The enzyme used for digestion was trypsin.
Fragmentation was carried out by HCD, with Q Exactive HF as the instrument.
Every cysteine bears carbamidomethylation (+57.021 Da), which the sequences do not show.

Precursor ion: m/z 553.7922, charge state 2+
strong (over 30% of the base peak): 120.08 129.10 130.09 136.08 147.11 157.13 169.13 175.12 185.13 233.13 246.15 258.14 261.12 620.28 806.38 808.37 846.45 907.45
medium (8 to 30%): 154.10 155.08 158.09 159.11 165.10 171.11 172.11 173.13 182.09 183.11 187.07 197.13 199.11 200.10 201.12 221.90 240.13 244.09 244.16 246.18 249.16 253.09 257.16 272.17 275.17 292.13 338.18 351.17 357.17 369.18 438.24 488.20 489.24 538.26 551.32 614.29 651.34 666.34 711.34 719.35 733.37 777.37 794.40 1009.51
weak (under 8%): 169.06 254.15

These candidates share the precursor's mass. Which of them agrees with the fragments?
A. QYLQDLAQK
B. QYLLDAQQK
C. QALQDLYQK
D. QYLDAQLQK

C (QALQDLYQK).

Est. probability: 99%
Peak assignments: {"129.10": "y1-H2O", "130.09": "y1-NH3", "136.08": "Imm-Y", "147.11": "y1", "172.11": "a2", "182.09": "b2-H2O", "200.10": "b2", "257.16": "y2-H2O", "258.14": "y2-NH3", "275.17": "y2", "357.17": "int. LQD", "438.24": "y3", "538.26": "b5-H2O", "551.32": "y4", "651.34": "b6-H2O", "666.34": "y5", "777.37": "y6-NH3", "794.40": "y6"}